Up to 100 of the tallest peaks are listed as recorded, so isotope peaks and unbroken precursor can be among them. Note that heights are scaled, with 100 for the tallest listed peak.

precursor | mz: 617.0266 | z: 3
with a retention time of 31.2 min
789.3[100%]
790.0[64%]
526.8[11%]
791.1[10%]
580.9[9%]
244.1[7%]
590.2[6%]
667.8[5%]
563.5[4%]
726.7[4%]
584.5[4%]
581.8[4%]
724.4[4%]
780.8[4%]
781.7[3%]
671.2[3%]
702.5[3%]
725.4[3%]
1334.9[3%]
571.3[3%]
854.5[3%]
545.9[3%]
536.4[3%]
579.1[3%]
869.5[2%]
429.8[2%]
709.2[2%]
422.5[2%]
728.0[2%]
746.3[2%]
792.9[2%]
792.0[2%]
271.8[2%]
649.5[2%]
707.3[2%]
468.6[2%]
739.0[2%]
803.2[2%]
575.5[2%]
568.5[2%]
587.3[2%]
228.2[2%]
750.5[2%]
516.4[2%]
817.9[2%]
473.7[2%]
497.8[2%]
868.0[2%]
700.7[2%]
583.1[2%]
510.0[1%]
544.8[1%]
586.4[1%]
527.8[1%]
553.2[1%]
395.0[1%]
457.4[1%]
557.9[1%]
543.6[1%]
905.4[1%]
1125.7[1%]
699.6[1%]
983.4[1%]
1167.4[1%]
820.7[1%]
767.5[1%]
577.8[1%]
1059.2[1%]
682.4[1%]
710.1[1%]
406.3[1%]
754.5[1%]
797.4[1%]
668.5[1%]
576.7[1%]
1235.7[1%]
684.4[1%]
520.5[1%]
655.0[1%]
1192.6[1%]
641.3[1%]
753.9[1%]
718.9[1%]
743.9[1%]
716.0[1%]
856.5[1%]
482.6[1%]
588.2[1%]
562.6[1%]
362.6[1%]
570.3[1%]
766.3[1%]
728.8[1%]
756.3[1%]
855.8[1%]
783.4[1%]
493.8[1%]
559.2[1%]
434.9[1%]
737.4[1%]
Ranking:
* (cam)-TIPITREEKPAVAAAPK	0.25
Peak labels:
ion	m/z
y15+++	526.8
b9++	563.5
y8	724.4
y15++	789.3

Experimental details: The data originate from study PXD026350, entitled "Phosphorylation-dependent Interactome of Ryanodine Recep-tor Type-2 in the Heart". Sample organism: Mus musculus. Sample conditions: material: heart ventricle lysate. Protein cleavage by trypsin. Acquisition details: instrument LTQ Orbitrap Discovery, fragmentation CID. Fragment tolerance: 0.5 m/z.